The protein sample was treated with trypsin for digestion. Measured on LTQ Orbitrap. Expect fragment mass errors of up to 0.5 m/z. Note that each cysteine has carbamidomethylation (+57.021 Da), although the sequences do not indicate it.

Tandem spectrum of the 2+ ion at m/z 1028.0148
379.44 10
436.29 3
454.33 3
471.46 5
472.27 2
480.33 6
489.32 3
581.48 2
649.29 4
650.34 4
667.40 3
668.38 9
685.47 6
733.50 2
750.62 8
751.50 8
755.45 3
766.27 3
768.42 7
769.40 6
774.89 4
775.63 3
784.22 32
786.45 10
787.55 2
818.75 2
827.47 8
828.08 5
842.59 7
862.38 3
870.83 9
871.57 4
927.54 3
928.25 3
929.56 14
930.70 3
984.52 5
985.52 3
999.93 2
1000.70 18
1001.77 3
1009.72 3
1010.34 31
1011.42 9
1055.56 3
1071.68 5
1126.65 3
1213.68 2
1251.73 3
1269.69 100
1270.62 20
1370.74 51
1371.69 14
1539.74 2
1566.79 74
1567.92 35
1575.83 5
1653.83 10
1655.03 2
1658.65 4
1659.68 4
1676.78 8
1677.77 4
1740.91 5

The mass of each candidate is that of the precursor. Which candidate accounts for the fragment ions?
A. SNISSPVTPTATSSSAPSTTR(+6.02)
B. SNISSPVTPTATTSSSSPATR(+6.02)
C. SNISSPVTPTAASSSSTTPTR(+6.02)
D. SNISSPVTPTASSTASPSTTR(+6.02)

SNISSPVTPTAASSSSTTPTR(+6.02) (C). Ion matches (b and y): 16 for A, 16 for B, 27 for C and 16 for D.

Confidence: firm
Identified fragments: 1269.69 -> y13 | 1566.79 -> y16 | 1370.74 -> y14 | 1567.92 -> y16 13C | 784.22 -> y16++ | 1270.62 -> y13 13C | 1000.70 -> y10 | 1371.69 -> y14 13C | 929.56 -> y9 | 786.45 -> b8 | 1653.83 -> y17 | 379.44 -> y3 | 870.83 -> y18++ | 668.38 -> y6 or b7-NH3 | 1676.78 -> b18 | 827.47 -> y17++ | 768.42 -> b8-H2O | 842.59 -> y8 | 685.47 -> b7 | 480.33 -> y4 | 984.52 -> b10 | 471.46 -> b5-H2O | 1071.68 -> y11 | 1740.91 -> y18 | 1575.83 -> b17 | 1677.77 -> b18 13C | 1055.56 -> b11 | 755.45 -> y7 | 1001.77 -> y10 13C | 1126.65 -> b12 | 927.54 -> y19++ | 667.40 -> b7-H2O | 930.70 -> y9 13C | 489.32 -> b5 | 1251.73 -> y13-H2O | 985.52 -> b10 13C | 581.48 -> y5 | 1213.68 -> b13 | 787.55 -> b8 13C | 1655.03 -> y17 13C